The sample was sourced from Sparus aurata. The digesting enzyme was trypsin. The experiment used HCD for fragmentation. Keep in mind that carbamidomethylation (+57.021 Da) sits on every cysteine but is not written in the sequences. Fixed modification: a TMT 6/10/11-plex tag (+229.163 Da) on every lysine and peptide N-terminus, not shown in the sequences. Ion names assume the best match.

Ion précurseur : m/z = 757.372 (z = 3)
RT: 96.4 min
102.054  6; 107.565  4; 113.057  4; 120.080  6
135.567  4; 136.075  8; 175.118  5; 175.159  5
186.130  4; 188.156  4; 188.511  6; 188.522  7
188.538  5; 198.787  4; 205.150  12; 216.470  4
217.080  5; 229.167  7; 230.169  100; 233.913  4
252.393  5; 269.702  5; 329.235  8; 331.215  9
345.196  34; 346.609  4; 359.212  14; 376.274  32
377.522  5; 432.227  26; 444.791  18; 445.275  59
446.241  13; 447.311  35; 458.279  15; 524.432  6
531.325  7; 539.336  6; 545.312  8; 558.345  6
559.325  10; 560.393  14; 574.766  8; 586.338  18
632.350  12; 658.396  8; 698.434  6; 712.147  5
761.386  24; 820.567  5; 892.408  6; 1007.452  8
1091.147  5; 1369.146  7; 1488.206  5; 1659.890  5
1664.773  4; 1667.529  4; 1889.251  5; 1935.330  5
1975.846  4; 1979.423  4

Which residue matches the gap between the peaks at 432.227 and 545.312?
gap=113.085; residue=leucine or isoleucine (L/I); residue mass=113.084

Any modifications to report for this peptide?
None.

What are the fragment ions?
y1 376.274 | y2 447.311 | y3 560.393 | b2 432.227 | b3 545.312 | b5 761.386 | b7 1007.452 | immonium E 102.054 | cleaved tag 230.169

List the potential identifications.
SDISEMDTDGTEAEIAK
Conf.: firm